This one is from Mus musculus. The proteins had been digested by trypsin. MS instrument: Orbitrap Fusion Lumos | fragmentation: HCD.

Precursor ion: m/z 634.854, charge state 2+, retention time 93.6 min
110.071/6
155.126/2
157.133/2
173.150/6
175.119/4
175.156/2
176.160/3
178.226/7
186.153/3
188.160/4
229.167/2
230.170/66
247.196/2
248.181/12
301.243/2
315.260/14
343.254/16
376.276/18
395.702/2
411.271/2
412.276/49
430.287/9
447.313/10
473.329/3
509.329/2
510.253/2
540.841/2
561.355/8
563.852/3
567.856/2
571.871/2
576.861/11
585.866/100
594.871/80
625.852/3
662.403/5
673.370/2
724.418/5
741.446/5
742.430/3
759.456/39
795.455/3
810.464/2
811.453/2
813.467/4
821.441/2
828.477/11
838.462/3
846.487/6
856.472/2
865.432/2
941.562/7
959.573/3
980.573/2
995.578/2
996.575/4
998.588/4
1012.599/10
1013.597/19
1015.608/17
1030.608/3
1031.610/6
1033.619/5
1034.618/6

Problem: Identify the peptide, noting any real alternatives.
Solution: [TMT6plex]-LS[Phospho]PTNAK[TMT6plex]
Assignment confidence: near certain, 99%
Not ruled out: nothing close

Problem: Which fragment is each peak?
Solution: y1 +K[TMT6plex] (376.28), y2 +A (447.31), y3 +N (561.36), y4 +T (662.40), y5 +P (759.46), b1 +[TMT6plex]-L (343.25), b2 +S[Phospho] (510.25), y2-17 (430.29), y5-18 (741.45), y5-17 (742.43), y6-98 (828.48), b2-98 (412.28), b3-98 (509.33), b5-98 (724.42), b6-98 (795.46), a1 (315.26), prec-98^2 (585.87), prec-18^2 (625.85), tag ion (230.17)

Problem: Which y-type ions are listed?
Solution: y1, y2, y3, y4 and y5.

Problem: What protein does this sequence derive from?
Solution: Mismatch repair endonuclease PMS2 (Pms2, P54279), residues 568 to 574.

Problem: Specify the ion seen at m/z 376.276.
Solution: m/z 376.276 represents y1, namely the last residue (K), charge 1+.